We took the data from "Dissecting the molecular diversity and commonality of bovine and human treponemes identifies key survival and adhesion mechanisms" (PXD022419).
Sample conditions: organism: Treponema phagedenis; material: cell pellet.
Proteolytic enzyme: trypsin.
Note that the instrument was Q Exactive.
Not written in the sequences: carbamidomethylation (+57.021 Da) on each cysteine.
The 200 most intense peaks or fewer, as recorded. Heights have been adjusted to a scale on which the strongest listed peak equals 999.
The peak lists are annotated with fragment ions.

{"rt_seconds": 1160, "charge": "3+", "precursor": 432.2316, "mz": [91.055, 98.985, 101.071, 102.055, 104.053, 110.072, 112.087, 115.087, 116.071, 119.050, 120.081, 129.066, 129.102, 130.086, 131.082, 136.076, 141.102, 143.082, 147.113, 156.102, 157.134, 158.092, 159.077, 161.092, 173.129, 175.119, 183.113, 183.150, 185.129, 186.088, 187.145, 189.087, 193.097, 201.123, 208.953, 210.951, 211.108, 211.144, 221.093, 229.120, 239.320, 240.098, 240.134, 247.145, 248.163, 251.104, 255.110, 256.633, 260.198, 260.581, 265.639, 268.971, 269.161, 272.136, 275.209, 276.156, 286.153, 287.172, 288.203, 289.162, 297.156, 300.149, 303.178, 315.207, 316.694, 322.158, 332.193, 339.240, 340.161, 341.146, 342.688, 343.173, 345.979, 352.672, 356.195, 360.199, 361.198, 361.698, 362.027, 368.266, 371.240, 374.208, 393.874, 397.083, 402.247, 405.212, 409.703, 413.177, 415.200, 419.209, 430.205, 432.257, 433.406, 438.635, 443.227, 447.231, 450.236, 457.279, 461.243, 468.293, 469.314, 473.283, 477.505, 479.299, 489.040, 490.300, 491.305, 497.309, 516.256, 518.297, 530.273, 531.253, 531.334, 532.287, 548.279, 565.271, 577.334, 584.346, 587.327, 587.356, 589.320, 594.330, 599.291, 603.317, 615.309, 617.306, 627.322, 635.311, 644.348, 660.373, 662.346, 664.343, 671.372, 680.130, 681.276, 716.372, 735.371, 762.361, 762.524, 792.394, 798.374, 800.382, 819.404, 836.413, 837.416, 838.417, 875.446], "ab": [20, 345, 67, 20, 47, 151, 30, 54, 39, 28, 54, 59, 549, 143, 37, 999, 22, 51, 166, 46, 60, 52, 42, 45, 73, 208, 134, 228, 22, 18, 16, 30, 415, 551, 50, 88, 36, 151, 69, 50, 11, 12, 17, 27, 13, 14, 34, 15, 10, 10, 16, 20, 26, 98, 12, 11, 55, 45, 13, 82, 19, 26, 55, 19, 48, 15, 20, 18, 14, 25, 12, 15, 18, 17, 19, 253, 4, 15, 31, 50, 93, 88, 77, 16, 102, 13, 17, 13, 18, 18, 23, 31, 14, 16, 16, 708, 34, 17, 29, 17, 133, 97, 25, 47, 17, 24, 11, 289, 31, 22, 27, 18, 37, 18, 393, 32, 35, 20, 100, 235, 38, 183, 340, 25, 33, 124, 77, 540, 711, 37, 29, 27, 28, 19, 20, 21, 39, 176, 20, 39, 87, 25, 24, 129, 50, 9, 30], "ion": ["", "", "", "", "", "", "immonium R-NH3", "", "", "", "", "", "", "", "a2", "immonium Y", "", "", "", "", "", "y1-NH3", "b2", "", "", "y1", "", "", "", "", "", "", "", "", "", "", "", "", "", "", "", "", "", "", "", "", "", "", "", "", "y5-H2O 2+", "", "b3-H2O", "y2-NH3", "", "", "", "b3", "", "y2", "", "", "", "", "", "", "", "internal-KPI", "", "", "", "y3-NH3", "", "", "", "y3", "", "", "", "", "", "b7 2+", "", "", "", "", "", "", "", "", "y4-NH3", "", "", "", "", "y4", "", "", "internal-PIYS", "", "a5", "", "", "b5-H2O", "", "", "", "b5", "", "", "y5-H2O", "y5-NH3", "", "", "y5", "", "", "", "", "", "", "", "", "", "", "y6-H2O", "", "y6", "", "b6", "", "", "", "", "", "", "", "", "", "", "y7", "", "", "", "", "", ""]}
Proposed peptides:
1) TGKPIYSTSANR (99%)
Calculated monoisotopic mass: 1293.6677 Da
Bonds covered: 9 of 11
Source protein: L-threonylcarbamoyladenylate synthase (FUT82_10820, A0A0B7GQ16)
Residues: 116-127
Order not fixed by the main ion series: T1-G2, P4-I5
Probable co-eluting peptide: GYGNAVQR/2 at m/z 432.72, with b2 221.09, y2 303.18, y3 402.25, y4 473.28, y5 587.33, y6 644.35